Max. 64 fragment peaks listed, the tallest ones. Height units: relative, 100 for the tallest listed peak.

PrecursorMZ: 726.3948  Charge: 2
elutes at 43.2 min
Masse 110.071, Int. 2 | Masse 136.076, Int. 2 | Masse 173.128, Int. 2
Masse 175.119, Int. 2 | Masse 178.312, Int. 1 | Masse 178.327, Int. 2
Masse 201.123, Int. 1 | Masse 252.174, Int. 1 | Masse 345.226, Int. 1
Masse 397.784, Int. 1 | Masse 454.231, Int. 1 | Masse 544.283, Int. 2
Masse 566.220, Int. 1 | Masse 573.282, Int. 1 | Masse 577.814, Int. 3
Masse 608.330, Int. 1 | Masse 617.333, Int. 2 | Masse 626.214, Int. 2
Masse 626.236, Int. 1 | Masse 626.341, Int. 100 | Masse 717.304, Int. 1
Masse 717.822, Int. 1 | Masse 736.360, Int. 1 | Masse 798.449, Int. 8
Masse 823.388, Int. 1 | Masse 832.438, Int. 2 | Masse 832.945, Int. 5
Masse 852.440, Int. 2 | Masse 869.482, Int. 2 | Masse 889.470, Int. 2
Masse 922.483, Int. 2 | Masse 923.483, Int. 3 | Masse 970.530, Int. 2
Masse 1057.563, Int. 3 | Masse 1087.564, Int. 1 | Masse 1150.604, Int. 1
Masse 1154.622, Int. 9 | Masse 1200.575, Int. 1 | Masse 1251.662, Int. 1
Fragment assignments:
mz,ion
173.128,a2
175.119,y1
201.123,b2
454.231,int(PPSTA)
577.814,y11(2+)
617.333,y12-H2O(2+)
626.341,y12(2+)
798.449,y7
869.482,y8
970.530,y9
1057.563,y10
1154.622,y11
1251.662,y12
Assignment: SLPPSTAPSPQLTR
Conf.: confident, 99%
Modified residues: none
Theoretical neutral mass: 1450.7780 Da
Mass error: -2.0 ppm
Share of listed intensity explained: 76%
Measured neutral mass: 1450.775 Da
Residues the ladder does not order: S1-L2, P8-T13

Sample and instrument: Organisms in this study: Yarrowia lipolytica and Rhodotorula toruloides. The sample: strain: IFO0880; material: cells; method: label-free data-dependent acquisition, Orbitrap Fusion Lumos. Digested with trypsin. Fragmented using HCD.